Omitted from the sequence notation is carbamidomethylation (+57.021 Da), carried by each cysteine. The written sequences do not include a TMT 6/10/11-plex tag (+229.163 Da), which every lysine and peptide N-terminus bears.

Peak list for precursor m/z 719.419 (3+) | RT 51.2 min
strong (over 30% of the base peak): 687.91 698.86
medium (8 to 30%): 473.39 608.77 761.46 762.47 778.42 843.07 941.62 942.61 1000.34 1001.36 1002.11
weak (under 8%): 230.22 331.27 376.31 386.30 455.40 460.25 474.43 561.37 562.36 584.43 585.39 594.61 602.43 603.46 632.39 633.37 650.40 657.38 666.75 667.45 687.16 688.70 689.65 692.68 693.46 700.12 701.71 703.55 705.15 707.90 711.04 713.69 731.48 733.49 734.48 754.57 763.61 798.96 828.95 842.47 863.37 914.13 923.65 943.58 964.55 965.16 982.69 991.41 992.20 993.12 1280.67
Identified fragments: 376.31 y1 +K, 473.39 y2 +P, 602.43 y3 +E, 941.62 y6 +PLE, 698.86 y8++ +PK, 561.37 b3 +TTE, 632.39 b4 +A, 761.46 b5 +E, 608.77 b7++ +PK, 778.42 b10++ +PLE, 842.47 b11++ +E, 584.43 y3-H2O, 733.49 a5, 474.43 y2 isotope, 562.36 b3 isotope, 603.46 y3 isotope, 633.37 b4 isotope
Candidate: TTEAEPKPLEEPK, 99%
Chemical formula: C88[13C]12H165N18[15N]3O30; Cleavages seen: 7 of 12; Source protein: Putative RNA-binding protein 15B (RBM15B, Q8NDT2); Position in protein: 690-702; Protein's organism: Homo sapiens

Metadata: The material is from Homo sapiens. Sample conditions: run type: fraction series; strain: Jurkat; material: cells; health: T-cell acute lymphoblastic leukemia cell line; time: 4 hours; tmt channels: vehicle (DMSO) x3, ALV1 1 µM, ALV2 1 µM; fraction: 22. The peptides result from digestion with trypsin. Fragmentation was carried out by CID, with Orbitrap Fusion Lumos as the instrument. Expect fragment mass errors of up to 0.5 m/z.